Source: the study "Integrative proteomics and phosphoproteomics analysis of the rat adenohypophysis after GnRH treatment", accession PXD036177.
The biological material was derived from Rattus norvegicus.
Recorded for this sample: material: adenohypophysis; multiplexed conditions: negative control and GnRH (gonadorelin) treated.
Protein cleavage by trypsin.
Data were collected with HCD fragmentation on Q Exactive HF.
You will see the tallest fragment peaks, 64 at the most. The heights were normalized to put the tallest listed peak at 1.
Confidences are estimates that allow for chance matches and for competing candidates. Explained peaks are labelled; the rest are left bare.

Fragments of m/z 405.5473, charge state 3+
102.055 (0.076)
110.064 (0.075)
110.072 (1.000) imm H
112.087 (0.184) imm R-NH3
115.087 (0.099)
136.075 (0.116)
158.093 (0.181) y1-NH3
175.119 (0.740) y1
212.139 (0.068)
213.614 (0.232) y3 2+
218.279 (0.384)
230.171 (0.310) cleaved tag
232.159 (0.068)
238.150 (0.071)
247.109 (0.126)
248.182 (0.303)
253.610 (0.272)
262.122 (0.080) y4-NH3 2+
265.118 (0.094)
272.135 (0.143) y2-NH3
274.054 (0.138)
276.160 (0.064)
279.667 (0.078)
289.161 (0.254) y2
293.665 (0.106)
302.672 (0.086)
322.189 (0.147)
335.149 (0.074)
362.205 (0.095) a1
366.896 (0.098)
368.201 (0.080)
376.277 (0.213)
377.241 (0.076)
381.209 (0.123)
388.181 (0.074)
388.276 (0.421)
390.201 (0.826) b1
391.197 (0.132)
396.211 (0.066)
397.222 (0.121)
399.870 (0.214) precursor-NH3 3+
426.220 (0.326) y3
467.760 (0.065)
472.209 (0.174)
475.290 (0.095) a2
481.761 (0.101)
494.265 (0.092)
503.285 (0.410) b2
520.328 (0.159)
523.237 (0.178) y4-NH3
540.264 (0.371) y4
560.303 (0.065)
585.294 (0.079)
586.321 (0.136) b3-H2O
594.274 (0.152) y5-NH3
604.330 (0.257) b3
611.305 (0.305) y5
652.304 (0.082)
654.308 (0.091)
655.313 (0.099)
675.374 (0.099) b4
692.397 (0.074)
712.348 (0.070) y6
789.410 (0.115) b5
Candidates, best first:
* (+229.16)-C(+57.02)LTANHNR (99%)
Modified residues: a TMT 6/10/11-plex tag on the N-terminus and carbamidomethylation on C1
Elemental formula: C46[13C]4H84N17[15N]O15S
Calculated mass: 1213.6189 Da
Precursor error: +1.0 ppm
Share of listed intensity explained: 58%
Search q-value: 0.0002
Source protein: Senataxin (Setx, A0A8I5ZYQ6)
Position in protein: 978-985
Species: Rattus norvegicus
Measured neutral mass: 1213.620 Da